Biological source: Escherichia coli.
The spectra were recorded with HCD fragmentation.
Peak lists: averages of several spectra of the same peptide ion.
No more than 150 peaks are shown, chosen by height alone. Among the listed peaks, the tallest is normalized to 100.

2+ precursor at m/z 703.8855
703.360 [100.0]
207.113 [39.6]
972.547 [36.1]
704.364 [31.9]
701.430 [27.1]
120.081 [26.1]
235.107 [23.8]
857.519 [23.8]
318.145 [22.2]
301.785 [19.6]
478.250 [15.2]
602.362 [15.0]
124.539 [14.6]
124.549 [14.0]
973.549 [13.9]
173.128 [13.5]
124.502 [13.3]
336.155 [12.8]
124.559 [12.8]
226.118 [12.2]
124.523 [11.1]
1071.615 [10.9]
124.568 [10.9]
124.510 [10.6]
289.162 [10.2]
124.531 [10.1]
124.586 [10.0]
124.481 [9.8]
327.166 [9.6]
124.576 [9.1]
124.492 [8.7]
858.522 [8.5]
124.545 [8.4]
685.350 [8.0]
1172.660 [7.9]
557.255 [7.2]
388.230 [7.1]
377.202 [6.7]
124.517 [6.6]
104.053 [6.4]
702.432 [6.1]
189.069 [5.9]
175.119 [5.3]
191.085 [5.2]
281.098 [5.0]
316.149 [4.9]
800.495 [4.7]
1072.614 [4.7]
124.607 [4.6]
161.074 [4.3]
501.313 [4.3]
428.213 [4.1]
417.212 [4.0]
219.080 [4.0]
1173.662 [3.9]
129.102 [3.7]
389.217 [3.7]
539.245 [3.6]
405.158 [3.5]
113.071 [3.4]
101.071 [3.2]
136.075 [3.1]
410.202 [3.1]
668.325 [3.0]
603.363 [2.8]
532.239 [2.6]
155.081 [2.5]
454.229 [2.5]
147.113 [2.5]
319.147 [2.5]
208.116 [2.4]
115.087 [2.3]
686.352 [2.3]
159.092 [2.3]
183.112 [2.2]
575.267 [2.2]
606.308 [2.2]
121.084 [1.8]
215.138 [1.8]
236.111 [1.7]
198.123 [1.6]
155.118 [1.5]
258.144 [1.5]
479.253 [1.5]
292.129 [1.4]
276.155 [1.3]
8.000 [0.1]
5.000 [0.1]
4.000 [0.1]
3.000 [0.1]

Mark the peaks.
y1 (175.119) | y3 (289.162) | y4 (388.230) | y5 (501.313) | y6 (602.362) | y7 (701.430) | y8 (800.495) | y9 (857.519) | y10 (972.547) | y11 (1071.615) | y12 (1172.660) | b2 (235.107) | b3 (336.155) | b3-H2O (318.145) | b4-H2O (417.212) | b5-H2O (532.239) | a2 (207.113) | internal TL (215.138) | internal TVD (316.149) | immonium F (120.081) | immonium F+i (121.084) | a2+i (208.116) | b2+i (236.111) | b3-H2O+i (319.147) | y6+i (603.363) | y7+i (702.432) | y9+i (858.522) | y10+i (973.549) | y11+i (1072.614) | y12+i (1173.662)

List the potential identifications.
SFTVDGVVTLVGGR, 99%